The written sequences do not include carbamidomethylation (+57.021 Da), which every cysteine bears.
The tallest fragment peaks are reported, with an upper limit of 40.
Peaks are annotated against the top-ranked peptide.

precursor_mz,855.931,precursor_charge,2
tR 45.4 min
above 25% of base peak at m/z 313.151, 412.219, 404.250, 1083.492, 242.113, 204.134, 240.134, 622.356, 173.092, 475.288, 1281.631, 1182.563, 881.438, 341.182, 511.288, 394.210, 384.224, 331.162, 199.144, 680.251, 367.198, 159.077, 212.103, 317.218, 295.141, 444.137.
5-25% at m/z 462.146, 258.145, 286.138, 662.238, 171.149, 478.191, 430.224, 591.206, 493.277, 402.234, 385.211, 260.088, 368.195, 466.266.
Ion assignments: y2 +GK = 204.134, y3 +I = 317.218, y4 +S = 404.250, y5 +A = 475.288, y6 +F = 622.356, y9 +SGD = 881.438, y11 +SD = 1083.492, y12 +V = 1182.563, y13 +V = 1281.631, b2 +AT = 173.092, b4 +GT = 331.162, b3-H2O = 212.103, b4-H2O = 313.151, b5-H2O = 412.219, b6-H2O = 511.288, TG internal = 159.077, VV-CO internal = 171.149, VV internal = 199.144, GTV-H2O internal = 240.134, GTV internal = 258.145, DSG internal = 260.088
Top candidate: ATGTVVVSDSGDFASIGK, near certain
Modified residues: none | Calculated monoisotopic mass: 1709.8472 Da | Intensity explained: 66% | Bonds covered: 11 of 17 | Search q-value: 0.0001 | Measured neutral mass: 1709.847 Da | Stretches of unproven order: A1-T2, G3-T4, S8-D9, S10-D12, G17-K18

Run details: Organism: Madurella mycetomatis. Experimental condition: strain: MM55; material: mycelia; treatment: iron limitation; time: 7 days; medium: iron-deplete yeast nitrogen base with glucose and glutamine, pH 6.5; extract: SDS lysate, FASP tryptic digest. Proteins were subjected to digestion with trypsin. Mass spectrometer: Q Exactive. Fragmentation method: HCD.